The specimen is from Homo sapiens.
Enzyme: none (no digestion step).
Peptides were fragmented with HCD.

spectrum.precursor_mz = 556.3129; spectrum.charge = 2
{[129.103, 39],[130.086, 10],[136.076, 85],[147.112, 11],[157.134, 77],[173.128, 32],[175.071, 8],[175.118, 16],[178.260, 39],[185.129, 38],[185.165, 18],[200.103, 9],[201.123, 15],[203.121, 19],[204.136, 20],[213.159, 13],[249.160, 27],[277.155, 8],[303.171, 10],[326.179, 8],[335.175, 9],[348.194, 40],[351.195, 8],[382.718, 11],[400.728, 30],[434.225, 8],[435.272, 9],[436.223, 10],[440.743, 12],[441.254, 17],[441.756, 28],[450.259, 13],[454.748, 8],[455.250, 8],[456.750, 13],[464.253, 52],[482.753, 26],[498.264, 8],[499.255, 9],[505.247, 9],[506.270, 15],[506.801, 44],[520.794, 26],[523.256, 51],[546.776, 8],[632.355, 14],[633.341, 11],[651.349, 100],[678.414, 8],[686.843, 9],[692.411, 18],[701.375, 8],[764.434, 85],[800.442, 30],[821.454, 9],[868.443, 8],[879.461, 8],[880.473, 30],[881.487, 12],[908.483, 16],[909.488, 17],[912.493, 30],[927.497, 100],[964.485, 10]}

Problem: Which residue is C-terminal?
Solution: Lysine, written K.

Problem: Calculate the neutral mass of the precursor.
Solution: Mass (neutral) 1110.611 Da, computed as (m/z − 1.00728) × 2.

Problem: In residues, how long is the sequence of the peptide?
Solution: Length: 10 residues.

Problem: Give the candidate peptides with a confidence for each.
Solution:
  ALYIKSTMGK: high

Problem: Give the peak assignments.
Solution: 147.112 = y1; 204.136 = y2; 335.175 = y3; 436.223 = y4; 523.256 = y5; 651.349 = y6; 326.179 = y6++; 764.434 = y7; 382.718 = y7++; 927.497 = y8; 464.253 = y8++; 520.794 = y9++; 185.129 = b2; 348.194 = b3; 908.483 = b8; 454.748 = b8++; 129.103 = y1-H2O; 130.086 = y1-NH3; 505.247 = y5-H2O; 633.341 = y6-H2O; 909.488 = y8-H2O; 455.250 = y8-H2O++; 157.134 = a2; 249.160 = int(LY-CO); 277.155 = int(LY); 136.076 = immonium Y

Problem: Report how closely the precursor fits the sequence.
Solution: The calculated m/z is 556.3126, so the error is +0.5 ppm.

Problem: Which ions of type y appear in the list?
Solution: y1, y2, y3, y4, y5, y6, y7, y8 and y9.

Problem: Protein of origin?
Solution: Large ribosomal subunit protein uL1 (RPL10A, P62906), residues 203 to 212.

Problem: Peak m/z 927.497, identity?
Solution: It is y8 at m/z 927.497: the last 8 residues (YIKSTMGK), charge 1+.